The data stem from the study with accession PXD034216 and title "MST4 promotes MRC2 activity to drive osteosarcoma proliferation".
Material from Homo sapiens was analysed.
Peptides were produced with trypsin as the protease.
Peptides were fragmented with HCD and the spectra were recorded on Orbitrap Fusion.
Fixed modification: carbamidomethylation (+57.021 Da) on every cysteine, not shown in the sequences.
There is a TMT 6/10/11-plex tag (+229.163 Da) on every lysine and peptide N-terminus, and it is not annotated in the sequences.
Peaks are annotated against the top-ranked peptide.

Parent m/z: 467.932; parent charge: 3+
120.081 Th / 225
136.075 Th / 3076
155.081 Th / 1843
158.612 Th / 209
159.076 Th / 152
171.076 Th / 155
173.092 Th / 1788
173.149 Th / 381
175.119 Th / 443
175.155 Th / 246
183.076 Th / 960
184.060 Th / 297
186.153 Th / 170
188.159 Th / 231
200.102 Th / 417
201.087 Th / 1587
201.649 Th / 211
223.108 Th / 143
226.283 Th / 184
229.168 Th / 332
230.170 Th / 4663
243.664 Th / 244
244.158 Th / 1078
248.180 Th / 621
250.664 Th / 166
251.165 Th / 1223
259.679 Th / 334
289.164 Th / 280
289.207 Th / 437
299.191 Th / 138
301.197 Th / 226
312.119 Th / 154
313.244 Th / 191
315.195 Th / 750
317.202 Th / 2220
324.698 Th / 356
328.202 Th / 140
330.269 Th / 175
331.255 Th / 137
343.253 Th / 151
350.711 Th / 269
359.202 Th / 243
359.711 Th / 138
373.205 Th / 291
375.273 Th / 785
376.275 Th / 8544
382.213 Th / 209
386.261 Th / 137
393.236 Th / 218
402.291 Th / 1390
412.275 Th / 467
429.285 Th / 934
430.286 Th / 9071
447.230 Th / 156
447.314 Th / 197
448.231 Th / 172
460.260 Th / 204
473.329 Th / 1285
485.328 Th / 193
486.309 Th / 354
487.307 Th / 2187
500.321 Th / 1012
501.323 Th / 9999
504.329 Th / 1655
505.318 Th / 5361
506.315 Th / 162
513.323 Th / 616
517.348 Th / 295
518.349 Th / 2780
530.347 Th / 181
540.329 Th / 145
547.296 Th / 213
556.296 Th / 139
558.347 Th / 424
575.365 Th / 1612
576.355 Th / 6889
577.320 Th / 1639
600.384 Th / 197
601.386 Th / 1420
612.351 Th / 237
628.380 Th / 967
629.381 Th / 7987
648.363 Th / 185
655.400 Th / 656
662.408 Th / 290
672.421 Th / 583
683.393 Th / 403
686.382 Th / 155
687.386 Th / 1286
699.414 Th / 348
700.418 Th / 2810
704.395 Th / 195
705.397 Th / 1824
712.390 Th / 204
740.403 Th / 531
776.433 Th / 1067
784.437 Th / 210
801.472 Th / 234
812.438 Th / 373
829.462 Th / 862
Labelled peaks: 376.275 is y1 +K; 504.329 is y2 +Q; 575.365 is y3 +A; 662.408 is y4 +S; 317.202 is b1 +S; 430.286 is b2 +L; 577.320 is b3 +M(ox); 487.307 is y2-NH3; 244.158 is y2-NH3++; 558.347 is y3-NH3; 412.275 is b2-H2O; 513.323 is b3-CH4SO; 289.207 is a1; 402.291 is a2; 136.075 is imm Y; 230.170 is tag ion
Suggested sequence: SLM(ox)YSAQK
Chance of being right: 0.99
Chemical formula: C56[13C]8H106N12[15N]2O18S
Intensity explained: 36%
Bond coverage: 7 of 7
Organism: Homo sapiens